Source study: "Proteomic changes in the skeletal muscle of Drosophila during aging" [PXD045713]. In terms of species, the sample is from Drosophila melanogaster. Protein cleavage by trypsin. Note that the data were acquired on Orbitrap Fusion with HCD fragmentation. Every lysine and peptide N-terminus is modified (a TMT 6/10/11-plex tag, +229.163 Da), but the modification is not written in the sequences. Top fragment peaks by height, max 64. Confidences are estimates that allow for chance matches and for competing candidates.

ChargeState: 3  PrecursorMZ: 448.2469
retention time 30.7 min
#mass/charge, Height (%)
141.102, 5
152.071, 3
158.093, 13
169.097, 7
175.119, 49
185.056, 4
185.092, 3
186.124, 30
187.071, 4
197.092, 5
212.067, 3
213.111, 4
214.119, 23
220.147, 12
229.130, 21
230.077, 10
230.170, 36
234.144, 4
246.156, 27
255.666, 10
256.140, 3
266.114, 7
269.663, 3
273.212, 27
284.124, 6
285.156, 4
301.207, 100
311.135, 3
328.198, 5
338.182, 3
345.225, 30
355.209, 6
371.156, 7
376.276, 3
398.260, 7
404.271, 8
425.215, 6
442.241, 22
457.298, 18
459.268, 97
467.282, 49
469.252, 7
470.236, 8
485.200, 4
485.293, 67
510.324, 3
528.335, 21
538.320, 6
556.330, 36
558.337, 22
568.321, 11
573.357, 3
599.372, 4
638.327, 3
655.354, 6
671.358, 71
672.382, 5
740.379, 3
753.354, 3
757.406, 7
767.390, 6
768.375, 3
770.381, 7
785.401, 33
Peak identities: 175.119 (y1 +R) | 246.156 (y2 +A) | 345.225 (y3 +V) | 459.268 (y4 +N) | 558.337 (y5 +V) | 672.382 (y6 +N) | 301.207 (b1 +A) | 398.260 (b2 +P) | 485.293 (b3 +S) | 556.330 (b4 +A) | 671.358 (b5 +D) | 785.401 (b6 +N) | 158.093 (y1-NH3) | 229.130 (y2-NH3) | 328.198 (y3-NH3) | 655.354 (y6-NH3) | 770.381 (y7-NH3) | 467.282 (b3-H2O) | 538.320 (b4-H2O) | 767.390 (b6-H2O) | 768.375 (b6-NH3) | 273.212 (a1) | 457.298 (a3) | 528.335 (a4) | 757.406 (a6) | 442.241 (precursor-H2O(3+)) | 185.092 (int(PS)) | 186.124 (int(NV-CO)) | 187.071 (int(AD)) | 214.119 (int(NV)) | 230.077 (int(DN)) | 285.156 (int(NVA)) | 371.156 (int(PSAD)) | 485.200 (int(PSADN)) | 230.170 (whole tag)
Top candidate: APSADNVNVAR, probability 0.99
Elemental formula: C53[13C]4H96N17[15N]O19; Calculated mass: 1341.7204 Da; Precursor error: -1.1 ppm; Bond coverage: 10 of 10; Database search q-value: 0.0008; From protein: Probable elongation factor 1-beta (eEF1beta, O96827); Taxon: Drosophila melanogaster